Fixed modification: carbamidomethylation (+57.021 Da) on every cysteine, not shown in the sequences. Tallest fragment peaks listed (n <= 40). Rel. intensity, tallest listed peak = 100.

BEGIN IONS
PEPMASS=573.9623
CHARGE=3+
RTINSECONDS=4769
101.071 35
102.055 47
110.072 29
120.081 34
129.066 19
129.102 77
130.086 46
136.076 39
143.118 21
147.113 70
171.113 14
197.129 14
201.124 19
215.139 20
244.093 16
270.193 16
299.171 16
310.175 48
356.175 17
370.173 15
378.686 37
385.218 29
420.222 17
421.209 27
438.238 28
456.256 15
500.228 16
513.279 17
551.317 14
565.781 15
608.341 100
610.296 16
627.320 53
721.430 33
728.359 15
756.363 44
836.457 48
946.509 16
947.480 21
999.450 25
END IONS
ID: LRN(deam)AGNEQDLGIQYK, firm
Modifications: deamidation on N3
Formula: C73H118N22O26
Precursor error: +3.7 ppm
Bond coverage: 13 of 14
Species: Homo sapiens
Precursor neutral mass: 1718.865 Da
Order not shown by the fragments: L1-R2
Explained peaks: 608.341 = y5, 129.102 = y1-H2O, 147.113 = y1, 627.320 = b6, 836.457 = y7, 310.175 = y2, 102.055 = imm E, 130.086 = y1-NH3, 756.363 = b7, 136.076 = imm Y, 378.686 = b7++, 101.071 = imm Q, 721.430 = y6, 385.218 = b3, 438.238 = y3, 421.209 = y3-NH3, 999.450 = b9, 947.480 = y8-NH3, 143.118 = internal LG-CO, 129.066 = internal AG, 513.279 = b5, 420.222 = y3-H2O, 500.228 = b9++, 946.509 = y8-H2O, 270.193 = b2, 610.296 = b6-NH3, 299.171 = internal GIQ, 244.093 = internal NE, 456.256 = b4, 370.173 = b7-NH3++, 551.317 = y4, 171.113 = internal LG

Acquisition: Source organism: Homo sapiens. Cleavage enzyme: trypsin. Ion dissociation was performed by HCD.